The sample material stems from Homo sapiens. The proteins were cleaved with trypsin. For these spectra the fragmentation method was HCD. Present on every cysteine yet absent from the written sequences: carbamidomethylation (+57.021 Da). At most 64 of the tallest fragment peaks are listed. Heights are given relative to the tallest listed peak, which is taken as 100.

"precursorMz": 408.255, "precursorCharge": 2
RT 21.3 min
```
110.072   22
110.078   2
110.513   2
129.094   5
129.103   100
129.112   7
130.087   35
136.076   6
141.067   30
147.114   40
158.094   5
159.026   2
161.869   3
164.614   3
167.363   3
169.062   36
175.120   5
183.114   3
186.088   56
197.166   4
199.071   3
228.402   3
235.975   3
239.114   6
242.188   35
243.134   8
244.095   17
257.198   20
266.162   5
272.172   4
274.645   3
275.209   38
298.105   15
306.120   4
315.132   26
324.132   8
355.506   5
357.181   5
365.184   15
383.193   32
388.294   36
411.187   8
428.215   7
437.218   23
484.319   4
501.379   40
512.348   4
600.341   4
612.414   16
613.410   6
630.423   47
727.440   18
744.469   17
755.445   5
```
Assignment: ANEIIKK (very high)
Mods: none
Calculated mass: 814.4913 Da
Intensity explained: 73%
Protein: Spindle assembly abnormal protein 6 homolog (SASS6, Q6UVJ0)
Residues: 383-389
Precursor neutral mass: 814.495 Da
Order not shown by the fragments: none
Labelled peaks:
y1 +K 147.114
y2 +K 275.209
y3 +I 388.294
y4 +I 501.379
y5 +E 630.423
y6 +N 744.469
b2 +AN 186.088
b3 +E 315.132
b4 +I 428.215
y1-H2O 129.103
y1-NH3 130.087
y2-H2O 257.198
y5-H2O 612.414
y6-NH3 727.440
b2-NH3 169.062
b3-NH3 298.105
b4-NH3 411.187
a2 158.094
internal IK 242.188
internal EI 243.134
internal NE 244.095
internal NEI 357.181
internal EIIK 484.319